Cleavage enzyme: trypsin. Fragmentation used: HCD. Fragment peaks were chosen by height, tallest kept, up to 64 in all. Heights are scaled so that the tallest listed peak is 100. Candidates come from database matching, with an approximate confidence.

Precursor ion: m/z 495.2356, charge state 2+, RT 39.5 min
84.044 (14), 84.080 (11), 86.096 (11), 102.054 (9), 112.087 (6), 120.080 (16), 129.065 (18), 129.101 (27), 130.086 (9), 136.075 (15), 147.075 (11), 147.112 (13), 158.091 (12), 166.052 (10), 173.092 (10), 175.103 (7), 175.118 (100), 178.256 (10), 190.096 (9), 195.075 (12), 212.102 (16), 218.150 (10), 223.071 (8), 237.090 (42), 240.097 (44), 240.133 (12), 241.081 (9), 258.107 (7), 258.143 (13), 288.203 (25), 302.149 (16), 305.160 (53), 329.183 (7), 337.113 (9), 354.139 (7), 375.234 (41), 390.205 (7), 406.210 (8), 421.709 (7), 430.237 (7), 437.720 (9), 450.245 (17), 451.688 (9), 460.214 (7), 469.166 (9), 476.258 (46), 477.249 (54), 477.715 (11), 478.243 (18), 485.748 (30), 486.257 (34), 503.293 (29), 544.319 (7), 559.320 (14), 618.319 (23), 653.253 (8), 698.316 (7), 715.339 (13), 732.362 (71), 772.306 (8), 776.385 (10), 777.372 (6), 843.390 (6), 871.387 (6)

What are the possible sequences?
{"EQNDQSLR": "99%"}

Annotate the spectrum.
{"175.118": "y1", "732.362": "y6", "240.097": "b2-H2O", "375.234": "y3", "503.293": "y4", "288.203": "y2", "618.319": "y5", "84.044": "immonium E-H2O", "715.339": "y6-NH3", "158.091": "y1-NH3", "86.096": "immonium L/I", "241.081": "b2-NH3", "469.166": "b4-H2O", "102.054": "a1", "258.107": "b2", "421.709": "y7-H2O^2", "329.183": "internal QSL", "354.139": "b3-H2O", "112.087": "immonium R-NH3", "843.390": "y7-NH3"}